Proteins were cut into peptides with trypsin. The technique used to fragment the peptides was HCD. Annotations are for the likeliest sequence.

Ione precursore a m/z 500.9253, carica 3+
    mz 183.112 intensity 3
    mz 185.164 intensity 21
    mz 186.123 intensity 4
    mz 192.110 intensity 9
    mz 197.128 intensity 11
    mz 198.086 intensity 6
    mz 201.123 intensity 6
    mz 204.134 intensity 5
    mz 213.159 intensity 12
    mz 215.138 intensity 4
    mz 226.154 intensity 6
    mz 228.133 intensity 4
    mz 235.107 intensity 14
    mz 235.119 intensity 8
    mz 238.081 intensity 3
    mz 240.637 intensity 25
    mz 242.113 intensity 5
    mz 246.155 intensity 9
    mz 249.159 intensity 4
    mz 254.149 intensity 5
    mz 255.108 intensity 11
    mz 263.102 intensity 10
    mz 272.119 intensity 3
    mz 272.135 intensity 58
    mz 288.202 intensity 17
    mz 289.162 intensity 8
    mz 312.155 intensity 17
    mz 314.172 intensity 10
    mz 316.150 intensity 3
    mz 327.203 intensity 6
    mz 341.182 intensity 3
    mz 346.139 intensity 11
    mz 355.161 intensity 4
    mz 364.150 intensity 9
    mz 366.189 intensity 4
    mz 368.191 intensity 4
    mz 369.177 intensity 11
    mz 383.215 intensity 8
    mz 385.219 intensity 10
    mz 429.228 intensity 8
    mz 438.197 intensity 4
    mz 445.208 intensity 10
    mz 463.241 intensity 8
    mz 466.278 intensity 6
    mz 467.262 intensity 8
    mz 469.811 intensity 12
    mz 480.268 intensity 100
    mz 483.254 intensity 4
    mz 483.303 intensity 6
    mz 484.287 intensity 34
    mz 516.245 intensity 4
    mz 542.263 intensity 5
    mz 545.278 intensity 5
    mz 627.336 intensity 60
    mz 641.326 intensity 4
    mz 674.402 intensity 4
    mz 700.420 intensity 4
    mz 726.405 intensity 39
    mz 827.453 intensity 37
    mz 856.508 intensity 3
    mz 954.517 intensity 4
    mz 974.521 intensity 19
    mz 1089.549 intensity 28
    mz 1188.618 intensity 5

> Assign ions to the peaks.
- y2 +AR, 246.155
- y3 +H, 383.215
- y3²⁺, 192.110
- y4 +P, 480.268
- y4²⁺, 240.637
- y5 +F, 627.336
- y5²⁺, 314.172
- y6 +V, 726.405
- y7 +T, 827.453
- y8 +F, 974.521
- y9 +D, 1089.549
- y9²⁺, 545.278
- y10 +V, 1188.618
- y11³⁺ +P, 429.228
- y3-NH3, 366.189
- y4-NH3, 463.241
- b3-H2O, 198.086
- TV-H2O internal, 183.112
- PV internal, 197.128
- TV internal, 201.123
- DF-CO internal, 235.107
- PH internal, 235.119
- SGP internal, 242.113
- GPV internal, 254.149
- DF internal, 263.102
- PVD internal, 312.155
- SGPV internal, 341.182
- DFT-H2O internal, 346.139
- DFT internal, 364.150
- GPVD internal, 369.177

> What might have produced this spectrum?
ASGPVDFTVFPHAR
Estimated probability: 0.99